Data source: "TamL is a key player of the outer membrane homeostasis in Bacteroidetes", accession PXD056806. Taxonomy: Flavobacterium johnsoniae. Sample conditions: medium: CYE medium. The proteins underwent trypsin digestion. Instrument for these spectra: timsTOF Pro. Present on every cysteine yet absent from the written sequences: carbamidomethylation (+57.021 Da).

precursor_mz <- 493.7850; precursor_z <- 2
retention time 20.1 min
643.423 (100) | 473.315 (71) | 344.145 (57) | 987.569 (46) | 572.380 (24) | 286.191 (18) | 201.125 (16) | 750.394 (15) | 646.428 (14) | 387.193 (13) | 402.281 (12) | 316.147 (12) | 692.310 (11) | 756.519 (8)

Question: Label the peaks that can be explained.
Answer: y2-NH3 at 286.191, a3 at 316.147, b3 at 344.145, y3 at 402.281, y4 at 473.315, y5 at 572.380, y6 at 643.423, y7 at 756.519

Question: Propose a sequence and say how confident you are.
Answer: DDIAVAVKR
Est. probability: 99%
Lower-ranked matches: none found

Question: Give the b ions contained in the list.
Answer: b3.